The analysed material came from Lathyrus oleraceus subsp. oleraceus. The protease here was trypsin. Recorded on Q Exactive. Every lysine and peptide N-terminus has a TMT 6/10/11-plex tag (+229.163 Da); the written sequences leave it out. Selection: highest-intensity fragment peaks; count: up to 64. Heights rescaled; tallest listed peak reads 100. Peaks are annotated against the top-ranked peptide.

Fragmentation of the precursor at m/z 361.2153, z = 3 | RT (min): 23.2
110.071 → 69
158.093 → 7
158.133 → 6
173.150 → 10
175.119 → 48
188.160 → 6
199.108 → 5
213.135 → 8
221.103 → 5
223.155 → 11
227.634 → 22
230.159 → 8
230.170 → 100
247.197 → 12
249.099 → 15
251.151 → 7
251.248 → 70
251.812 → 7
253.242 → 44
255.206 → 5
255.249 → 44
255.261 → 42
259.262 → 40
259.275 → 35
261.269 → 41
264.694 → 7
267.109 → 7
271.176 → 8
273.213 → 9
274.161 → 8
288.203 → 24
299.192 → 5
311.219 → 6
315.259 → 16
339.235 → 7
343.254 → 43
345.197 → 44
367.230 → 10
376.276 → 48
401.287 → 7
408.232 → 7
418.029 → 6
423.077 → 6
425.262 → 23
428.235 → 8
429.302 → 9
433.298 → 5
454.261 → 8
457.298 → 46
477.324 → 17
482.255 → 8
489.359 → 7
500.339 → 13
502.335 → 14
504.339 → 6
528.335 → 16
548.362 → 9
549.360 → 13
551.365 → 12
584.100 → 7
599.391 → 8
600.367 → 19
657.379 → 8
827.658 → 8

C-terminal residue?
Arginine, R.

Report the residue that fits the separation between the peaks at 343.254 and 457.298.
Measured gap 114.044 versus residue mass 114.043: a match to asparagine (N).

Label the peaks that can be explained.
y1 +R at 175.12, y2 +I at 288.20, y3 +H at 425.26, y3++ at 213.14, b1 +I at 343.25, b2 +N at 457.30, b3 +A at 528.34, b4 +E at 657.38, b6++ +HI at 454.26, y1-NH3 at 158.09, y2-NH3 at 271.18, y3-NH3 at 408.23, a1 at 315.26, a2 at 429.30, a3 at 500.34, Imm-H at 110.07, whole tag at 230.17

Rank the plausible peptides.
INAEHIR (0.99)

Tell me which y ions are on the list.
y1, y2 and y3.